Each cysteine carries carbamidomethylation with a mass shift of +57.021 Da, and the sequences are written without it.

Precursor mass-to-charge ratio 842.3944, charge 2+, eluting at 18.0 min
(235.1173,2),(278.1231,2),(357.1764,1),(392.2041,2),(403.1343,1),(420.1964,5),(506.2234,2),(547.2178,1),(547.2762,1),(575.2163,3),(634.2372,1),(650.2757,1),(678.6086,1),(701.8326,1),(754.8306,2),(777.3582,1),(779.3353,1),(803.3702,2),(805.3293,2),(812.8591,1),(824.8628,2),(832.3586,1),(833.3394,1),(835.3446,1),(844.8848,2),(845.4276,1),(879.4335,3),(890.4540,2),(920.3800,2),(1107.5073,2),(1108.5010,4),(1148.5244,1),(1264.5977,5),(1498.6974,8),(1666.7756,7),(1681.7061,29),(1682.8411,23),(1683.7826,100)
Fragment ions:
| m/z | ion |
|---|---|
| 392.20 | a4 |
| 420.20 | b4 |
| 1264.60 | y11 |
| 1498.70 | y13 |
| 1683.78 | precursor |
Suggested sequence: ANPHPFACSIEDPTK - weak, 60%
Measured neutral mass: 1682.774 Da

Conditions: Sample organism: Mus musculus. Conditions of this sample: material: bone marrow myeloma cells; treatment: immunoprecipitation with anti-YBX1 antibody; extract: YBX1 immunoprecipitate, in-gel trypsin digest. Proteins were cut into peptides with trypsin. Spectra from Q Exactive HF, fragmentation method CID.